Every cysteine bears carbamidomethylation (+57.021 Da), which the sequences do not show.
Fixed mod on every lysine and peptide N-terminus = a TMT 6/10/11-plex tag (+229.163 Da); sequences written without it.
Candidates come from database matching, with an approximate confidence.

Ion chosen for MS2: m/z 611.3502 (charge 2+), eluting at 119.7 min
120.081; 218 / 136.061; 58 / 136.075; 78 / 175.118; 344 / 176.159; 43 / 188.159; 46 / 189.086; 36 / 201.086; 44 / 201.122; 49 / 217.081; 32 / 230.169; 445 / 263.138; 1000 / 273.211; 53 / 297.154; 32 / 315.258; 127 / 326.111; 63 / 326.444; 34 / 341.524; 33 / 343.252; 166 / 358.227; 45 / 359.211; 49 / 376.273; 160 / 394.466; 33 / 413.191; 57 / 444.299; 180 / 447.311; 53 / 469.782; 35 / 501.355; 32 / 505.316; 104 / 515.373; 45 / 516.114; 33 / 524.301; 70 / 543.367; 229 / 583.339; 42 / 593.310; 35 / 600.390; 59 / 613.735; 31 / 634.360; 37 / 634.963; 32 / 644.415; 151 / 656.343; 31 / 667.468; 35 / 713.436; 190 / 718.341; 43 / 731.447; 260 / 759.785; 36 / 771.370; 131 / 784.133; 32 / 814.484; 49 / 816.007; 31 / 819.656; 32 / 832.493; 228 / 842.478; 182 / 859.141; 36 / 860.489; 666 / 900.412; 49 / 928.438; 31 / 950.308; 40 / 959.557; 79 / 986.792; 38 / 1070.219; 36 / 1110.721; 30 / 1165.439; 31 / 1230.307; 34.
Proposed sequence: ITVTSEVPF
P(correct): 0.99
Alternative assignments: none
Elemental formula: C54[13C]4H93N10[15N]O17
Bond coverage: 7 of 8
Organism: Homo sapiens
Observed mass: 1220.686 Da
Termini: one end was not made by the enzyme
Fragment matches: 120.081 imm. F | 189.086 int. TS | 201.122 int. TV | 217.081 int. SE | 230.169 whole tag | 263.138 y2 | 315.258 a1 | 343.252 b1 | 444.299 b2 | 515.373 a3 | 543.367 b3 | 644.415 b4 | 713.436 b5-H2O | 731.447 b5 | 832.493 a6 | 842.478 b6-H2O | 860.489 b6 | 959.557 b7

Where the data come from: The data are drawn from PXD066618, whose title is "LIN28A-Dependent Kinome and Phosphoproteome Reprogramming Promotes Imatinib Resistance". Species: Homo sapiens. Experimental condition: material: cells; medium: IMDM with GlutaMAX and 10% fetal bovine serum; extract: pSer/pThr phosphopeptides (Ti4+-IMAC). The sample was digested using trypsin. Mass spectrometer: Q Exactive Plus. Fragmentation method: HCD.